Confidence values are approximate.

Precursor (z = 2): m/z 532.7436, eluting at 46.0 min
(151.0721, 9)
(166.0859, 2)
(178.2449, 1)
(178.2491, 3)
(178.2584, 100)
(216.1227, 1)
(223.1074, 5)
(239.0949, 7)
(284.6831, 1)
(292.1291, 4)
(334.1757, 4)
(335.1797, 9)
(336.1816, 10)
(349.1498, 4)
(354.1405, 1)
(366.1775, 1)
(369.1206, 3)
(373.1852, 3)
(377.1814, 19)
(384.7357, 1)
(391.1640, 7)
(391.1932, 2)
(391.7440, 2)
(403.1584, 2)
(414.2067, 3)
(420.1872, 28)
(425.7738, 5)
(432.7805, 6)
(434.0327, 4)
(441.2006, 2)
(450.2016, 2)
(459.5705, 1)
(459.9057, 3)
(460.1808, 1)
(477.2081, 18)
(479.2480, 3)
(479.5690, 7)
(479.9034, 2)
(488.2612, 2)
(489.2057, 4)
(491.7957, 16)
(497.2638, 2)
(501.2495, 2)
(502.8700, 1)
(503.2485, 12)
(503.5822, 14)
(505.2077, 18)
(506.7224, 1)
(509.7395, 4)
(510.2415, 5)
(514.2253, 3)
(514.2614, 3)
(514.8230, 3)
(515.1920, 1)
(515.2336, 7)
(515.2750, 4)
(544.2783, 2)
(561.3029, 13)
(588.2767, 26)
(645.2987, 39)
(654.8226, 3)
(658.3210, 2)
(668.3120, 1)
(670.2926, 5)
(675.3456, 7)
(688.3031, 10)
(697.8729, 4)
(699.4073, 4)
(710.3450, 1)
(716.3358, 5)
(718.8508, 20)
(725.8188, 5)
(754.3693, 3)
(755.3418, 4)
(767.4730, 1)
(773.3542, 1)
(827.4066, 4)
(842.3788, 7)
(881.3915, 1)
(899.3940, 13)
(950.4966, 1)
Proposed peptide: YQGAGGPGPGGF
Confidence: 0.99
PTMs: none; Mass error: +0.3 ppm; Matched intensity: 33%; From protein: Heat shock 70 kDa protein 1A (HSPA1A, P0DMV8); Location: 611-622; Taxon: Homo sapiens; Precursor neutral mass: 1063.473 Da; Order not fixed by the main ion series: Y1-Q2, G6-G8, P9-G10
Annotated peaks:
mz,ion
166.0859,y1
223.1074,y2
292.1291,b2
349.1498,b3
366.1775,internal PGPGG
377.1814,y4
403.1584,b4-NH3
420.1872,b4
460.1808,b5-NH3
477.2081,b5
588.2767,y7
645.2987,y8
670.2926,b8-H2O
688.3031,b8
716.3358,y9
773.3542,y10
842.3788,b10
881.3915,b11-H2O
899.3940,b11

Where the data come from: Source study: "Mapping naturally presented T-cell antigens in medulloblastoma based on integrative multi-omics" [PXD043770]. The sample derives from Homo sapiens. The sample: material: brain tumor tissue; clinical group: medulloblastoma; extract: HLA class I immunoprecipitation (W6/32). Enzyme field: none; sample not digested. Fragment spectra were generated by CID and measured on Orbitrap Fusion Lumos.